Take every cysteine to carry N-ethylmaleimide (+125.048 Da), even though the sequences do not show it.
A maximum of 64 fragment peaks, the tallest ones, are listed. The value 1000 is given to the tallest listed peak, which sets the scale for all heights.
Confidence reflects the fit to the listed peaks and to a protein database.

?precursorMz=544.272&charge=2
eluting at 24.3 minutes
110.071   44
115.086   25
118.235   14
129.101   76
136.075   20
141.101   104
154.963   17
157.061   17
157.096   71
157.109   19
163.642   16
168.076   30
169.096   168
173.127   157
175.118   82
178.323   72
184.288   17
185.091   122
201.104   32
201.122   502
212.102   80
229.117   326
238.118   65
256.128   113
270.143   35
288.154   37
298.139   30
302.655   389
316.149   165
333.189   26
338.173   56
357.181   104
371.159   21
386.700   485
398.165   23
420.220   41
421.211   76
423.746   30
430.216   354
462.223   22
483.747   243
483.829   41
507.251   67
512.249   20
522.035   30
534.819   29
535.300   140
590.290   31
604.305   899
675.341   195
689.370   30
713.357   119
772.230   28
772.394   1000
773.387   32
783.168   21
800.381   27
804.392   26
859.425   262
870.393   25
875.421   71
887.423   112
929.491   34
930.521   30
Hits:
1. DLSPAPSGSTR	0.99
Elemental formula: C44H74N14O18
Calculated monoisotopic mass: 1086.5306 Da
Intensity explained: 74%
Cleavages seen: 7 of 10
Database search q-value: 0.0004
Residues the ladder does not order: D1-L2, G8-T10
Labelled peaks:
110.071   44 none
115.086   25 none
118.235   14 none
129.101   76 none
136.075   20 none
141.101   104 internal PA-CO
154.963   17 none
157.061   17 none
157.096   71 internal SP-CO
157.109   19 y1-H2O
163.642   16 none
168.076   30 none
169.096   168 internal PA
173.127   157 none
175.118   82 y1
178.323   72 none
184.288   17 none
185.091   122 internal SP
201.104   32 none
201.122   502 a2
212.102   80 none
229.117   326 b2
238.118   65 internal SPA-H2O
256.128   113 internal SPA
270.143   35 none
288.154   37 a3
298.139   30 b3-H2O
302.655   389 y6++
316.149   165 b3
333.189   26 none
338.173   56 y7++
357.181   104 none
371.159   21 none
386.700   485 y8++
398.165   23 none
420.220   41 y4
421.211   76 y9-H2O++
423.746   30 none
430.216   354 y9++
462.223   22 none
483.747   243 none
483.829   41 none
507.251   67 y5
512.249   20 none
522.035   30 none
534.819   29 none
535.300   140 none
590.290   31 none
604.305   899 y6
675.341   195 y7
689.370   30 none
713.357   119 none
772.230   28 none
772.394   1000 y8
773.387   32 none
783.168   21 none
800.381   27 none
804.392   26 none
859.425   262 y9
870.393   25 none
875.421   71 none
887.423   112 none
929.491   34 none
930.521   30 none

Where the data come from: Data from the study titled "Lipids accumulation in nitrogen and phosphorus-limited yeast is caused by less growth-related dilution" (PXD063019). Species listed for the study: Yarrowia lipolytica and Rhodotorula toruloides. Sample details: strain: IFO0880; material: cells; method: label-free data-dependent acquisition, Orbitrap Fusion Lumos. For digestion, trypsin was used. Fragmentation used: HCD.